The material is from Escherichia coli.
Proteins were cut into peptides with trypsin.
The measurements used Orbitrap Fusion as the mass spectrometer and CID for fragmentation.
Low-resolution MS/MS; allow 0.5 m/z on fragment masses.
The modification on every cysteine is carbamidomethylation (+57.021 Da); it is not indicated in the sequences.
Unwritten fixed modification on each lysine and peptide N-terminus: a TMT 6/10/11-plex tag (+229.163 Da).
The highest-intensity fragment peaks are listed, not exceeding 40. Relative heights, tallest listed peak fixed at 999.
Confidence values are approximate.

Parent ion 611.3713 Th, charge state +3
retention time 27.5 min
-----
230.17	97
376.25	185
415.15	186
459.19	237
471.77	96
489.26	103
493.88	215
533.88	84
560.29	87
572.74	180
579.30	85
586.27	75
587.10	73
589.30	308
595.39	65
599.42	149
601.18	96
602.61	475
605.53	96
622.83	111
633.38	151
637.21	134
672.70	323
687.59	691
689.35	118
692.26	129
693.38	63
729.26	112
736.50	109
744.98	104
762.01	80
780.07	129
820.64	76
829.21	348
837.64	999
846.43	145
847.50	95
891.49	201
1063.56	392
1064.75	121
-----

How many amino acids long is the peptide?
12 residues.

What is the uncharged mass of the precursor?
First m/z − 1.00728, then × 3: 1831.092 Da.

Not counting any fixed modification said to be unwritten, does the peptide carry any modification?
The answer is no.

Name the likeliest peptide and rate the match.
NDGIKPFIQSVR
Posterior probability: 99%

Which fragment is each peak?
459.19 = b2, 489.26 = y4, 493.88 = b5^2, 602.61 = y8^2, 605.53 = p-H2O^3, 672.70 = b8^2, 687.59 = y10^2, 736.50 = b9^2, 744.98 = y11^2, 780.07 = b10^2, 820.64 = b11-H2O^2, 829.21 = b11^2, 846.43 = y7, 847.50 = y7 13C

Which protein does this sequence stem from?
Lipid A biosynthesis myristoyltransferase (lpxM, P24205), residues 188 to 199.

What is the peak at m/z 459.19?
Ion b2 is the peak at m/z 459.19: the first 2 residues (ND), charge 1+.